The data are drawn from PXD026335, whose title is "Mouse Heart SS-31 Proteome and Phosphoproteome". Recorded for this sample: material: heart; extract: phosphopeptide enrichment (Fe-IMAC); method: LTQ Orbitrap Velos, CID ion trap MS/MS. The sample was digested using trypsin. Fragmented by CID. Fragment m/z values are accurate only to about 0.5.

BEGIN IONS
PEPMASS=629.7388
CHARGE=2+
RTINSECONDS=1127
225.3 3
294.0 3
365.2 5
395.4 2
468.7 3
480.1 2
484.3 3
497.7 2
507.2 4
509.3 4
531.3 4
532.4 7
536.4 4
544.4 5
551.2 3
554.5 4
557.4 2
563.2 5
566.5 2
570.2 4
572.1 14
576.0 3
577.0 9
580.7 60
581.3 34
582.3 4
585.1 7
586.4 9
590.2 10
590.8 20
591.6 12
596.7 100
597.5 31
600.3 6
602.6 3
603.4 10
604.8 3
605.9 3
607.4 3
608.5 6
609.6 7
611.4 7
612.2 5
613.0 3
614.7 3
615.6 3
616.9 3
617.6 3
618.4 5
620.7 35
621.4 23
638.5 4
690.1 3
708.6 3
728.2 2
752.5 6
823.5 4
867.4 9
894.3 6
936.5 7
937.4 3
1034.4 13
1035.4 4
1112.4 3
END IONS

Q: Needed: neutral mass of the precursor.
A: It is 1257.463 Da, since (m/z − 1.00728) × 2 gives that value.

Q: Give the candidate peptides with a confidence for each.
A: SHS[Phospho]DNGTDAFK
Reliability: confident, 98%

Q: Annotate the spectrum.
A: {"precursor-H3PO4 2+": 580.7, "precursor-H2O 2+": 620.7, "y5": 581.3, "y9": 1034.4, "y10 2+": 586.4, "y8 or b9-H3PO4": 867.4, "y9-H3PO4": 936.5, "y7": 752.5, "b8": 894.3, "y3": 365.2, "y5-H2O": 563.2, "b4": 507.2, "y5 13C": 582.3, "y9 13C": 1035.4, "b10": 1112.4, "y9-H3PO4 2+": 468.7, "y9-H3PO4 13C": 937.4}

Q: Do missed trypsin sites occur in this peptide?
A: Missed sites: 0.